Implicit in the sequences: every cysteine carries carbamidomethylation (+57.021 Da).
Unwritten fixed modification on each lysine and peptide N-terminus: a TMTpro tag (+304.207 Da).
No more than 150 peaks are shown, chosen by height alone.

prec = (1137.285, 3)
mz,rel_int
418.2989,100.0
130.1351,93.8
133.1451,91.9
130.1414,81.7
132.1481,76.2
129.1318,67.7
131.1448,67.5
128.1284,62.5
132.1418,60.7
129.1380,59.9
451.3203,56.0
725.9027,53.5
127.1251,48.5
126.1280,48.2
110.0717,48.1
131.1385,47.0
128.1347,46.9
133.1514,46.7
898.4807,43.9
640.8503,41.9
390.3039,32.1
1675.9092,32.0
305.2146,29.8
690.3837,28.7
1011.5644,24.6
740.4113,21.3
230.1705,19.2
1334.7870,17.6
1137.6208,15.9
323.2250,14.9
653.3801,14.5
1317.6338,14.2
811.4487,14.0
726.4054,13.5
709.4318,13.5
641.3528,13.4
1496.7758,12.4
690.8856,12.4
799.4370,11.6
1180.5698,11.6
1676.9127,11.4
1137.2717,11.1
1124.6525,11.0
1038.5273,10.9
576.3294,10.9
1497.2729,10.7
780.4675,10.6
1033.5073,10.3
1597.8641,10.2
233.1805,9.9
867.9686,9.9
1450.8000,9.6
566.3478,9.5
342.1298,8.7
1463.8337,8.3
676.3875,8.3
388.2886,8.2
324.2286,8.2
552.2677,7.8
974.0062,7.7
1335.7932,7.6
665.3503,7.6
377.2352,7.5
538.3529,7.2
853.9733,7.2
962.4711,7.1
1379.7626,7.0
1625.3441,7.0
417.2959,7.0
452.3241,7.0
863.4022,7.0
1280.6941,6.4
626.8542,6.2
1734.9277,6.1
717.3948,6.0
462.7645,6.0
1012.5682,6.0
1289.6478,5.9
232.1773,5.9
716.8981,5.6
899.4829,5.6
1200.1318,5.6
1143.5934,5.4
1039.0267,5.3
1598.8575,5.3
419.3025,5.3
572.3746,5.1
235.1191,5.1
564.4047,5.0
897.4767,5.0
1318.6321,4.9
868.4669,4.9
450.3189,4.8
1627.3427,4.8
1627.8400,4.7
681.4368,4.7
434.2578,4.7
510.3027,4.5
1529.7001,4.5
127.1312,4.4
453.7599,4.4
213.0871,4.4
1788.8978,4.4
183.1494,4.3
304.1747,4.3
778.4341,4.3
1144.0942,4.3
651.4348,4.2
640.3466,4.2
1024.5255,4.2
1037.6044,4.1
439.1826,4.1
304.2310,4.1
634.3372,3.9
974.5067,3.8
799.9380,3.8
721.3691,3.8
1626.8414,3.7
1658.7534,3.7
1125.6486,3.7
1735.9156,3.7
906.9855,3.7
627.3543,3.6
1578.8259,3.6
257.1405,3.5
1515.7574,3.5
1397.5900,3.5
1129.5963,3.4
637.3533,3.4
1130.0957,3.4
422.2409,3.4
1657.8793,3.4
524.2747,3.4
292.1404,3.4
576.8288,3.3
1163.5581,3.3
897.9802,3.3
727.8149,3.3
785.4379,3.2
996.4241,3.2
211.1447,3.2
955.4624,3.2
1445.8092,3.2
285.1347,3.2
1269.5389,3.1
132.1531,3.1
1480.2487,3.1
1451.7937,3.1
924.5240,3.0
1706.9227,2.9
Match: LPGHAGSINEVAFHPDEPIIISASSDK
Confidence in the match: 0.99
Monoisotopic mass: 3408.8175 Da; Explained intensity: 85%; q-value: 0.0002; Taxon: Homo sapiens; Precursor neutral mass: 3408.833 Da
Fragment ions: 110.0717 immonium H, 126.1280 reporter, 127.1251 reporter, 127.1312 reporter, 128.1284 reporter, 128.1347 reporter, 129.1318 reporter, 129.1380 reporter, 130.1351 reporter, 130.1414 reporter, 131.1385 reporter, 131.1448 reporter, 132.1418 reporter, 132.1481 reporter, 132.1531 reporter, 133.1451 reporter, 133.1514 reporter, 183.1494 internal-PI-CO, 211.1447 internal-PI, 213.0871 internal-PD, 235.1191 internal-HP, 257.1405 internal-FH-CO, 285.1347 internal-FH, 292.1404 internal-PGH, 305.2146 cleaved tag, 324.2286 internal-PII, 342.1298 internal-PDE, 390.3039 a1, 418.2989 b1, 419.3025 b1 isotope, 439.1826 internal-PDEP, 451.3203 y1, 452.3241 y1 isotope, 453.7599 b7-H2O++, 462.7645 b7++, 510.3027 b8-H2O++, 552.2677 internal-PDEPI, 566.3478 y2, 572.3746 b3, 576.3294 b9++, 576.8288 b9++ isotope, 640.8503 b10++, 641.3528 b10++ isotope, 653.3801 y3, 665.3503 internal-PDEPII, 681.4368 a4, 690.3837 b11++, 690.8856 b11++ isotope, 709.4318 b4, 716.8981 b12-H2O++, 717.3948 b12-NH3++, 725.9027 b12++, 726.4054 b12++ isotope, 740.4113 y4, 780.4675 b5, 799.4370 b13++, 799.9380 b13++ isotope, 811.4487 y5, 867.9686 b14++, 868.4669 b14++ isotope, 898.4807 y6, 899.4829 y6 isotope, 906.9855 y14++, 924.5240 b7, 974.0062 b16++, 974.5067 b16++ isotope, 1011.5644 y7, 1012.5682 y7 isotope, 1037.6044 b8, 1038.5273 b17++, 1039.0267 b17++ isotope, 1124.6525 y8, 1125.6486 y8 isotope, 1143.5934 b19++, 1144.0942 b19++ isotope, 1200.1318 b20++, 1280.6941 b10, 1334.7870 y10, 1335.7932 y10 isotope, 1379.7626 b11, 1445.8092 y11-H2O, 1450.8000 b12, 1451.7937 b12 isotope, 1463.8337 y11, 1480.2487 b26++, 1496.7758 y26++, 1497.2729 y26++ isotope, 1597.8641 b13, 1598.8575 b13 isotope, 1675.9092 y13, 1676.9127 y13 isotope, 1706.9227 a14, 1734.9277 b14

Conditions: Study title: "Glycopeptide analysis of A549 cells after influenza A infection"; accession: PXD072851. Conditions of this sample: organism: Homo sapiens; influenza A virus; strain: A549; material: cells; fraction: F13. The digestion used trypsin. Fragmented by HCD.